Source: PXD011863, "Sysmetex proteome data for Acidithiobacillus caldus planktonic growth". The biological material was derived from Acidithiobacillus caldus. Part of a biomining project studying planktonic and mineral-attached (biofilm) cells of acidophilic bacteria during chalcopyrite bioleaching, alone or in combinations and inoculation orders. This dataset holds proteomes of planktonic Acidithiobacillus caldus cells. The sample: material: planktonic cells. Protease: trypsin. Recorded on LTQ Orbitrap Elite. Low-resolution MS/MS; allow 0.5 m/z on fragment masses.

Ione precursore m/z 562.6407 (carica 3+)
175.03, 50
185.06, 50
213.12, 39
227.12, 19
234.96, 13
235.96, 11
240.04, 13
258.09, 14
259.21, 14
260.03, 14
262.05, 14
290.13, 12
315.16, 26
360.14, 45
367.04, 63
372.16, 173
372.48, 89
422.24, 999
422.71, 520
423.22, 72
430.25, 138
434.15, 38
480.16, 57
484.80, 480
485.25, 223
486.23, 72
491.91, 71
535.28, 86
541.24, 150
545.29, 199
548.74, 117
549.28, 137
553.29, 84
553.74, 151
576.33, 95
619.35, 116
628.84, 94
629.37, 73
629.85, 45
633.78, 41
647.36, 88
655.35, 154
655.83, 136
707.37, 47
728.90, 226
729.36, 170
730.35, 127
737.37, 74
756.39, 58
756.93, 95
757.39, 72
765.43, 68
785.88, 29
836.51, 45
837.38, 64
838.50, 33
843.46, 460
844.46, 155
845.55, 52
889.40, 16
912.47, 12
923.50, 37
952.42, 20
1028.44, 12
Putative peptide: VLFPDRDAARDALAR
Probability: 99%
PTMs: none
Matched intensity: 36%
Backbone bonds with an ion: 6 of 14
Protein's organism: Acidithiobacillus caldus
Annotated peaks: 175.03 y1 | 185.06 a2 | 213.12 b2 | 360.14 b3 | 372.16 y10+++ | 422.24 y8++ or b7++ | 430.25 y4 | 545.29 y5 | 549.28 y10-NH3++ or y10-H2O++ | 628.84 b11++ | 737.37 y13++ | 756.39 b14++ | 843.46 y8 or b7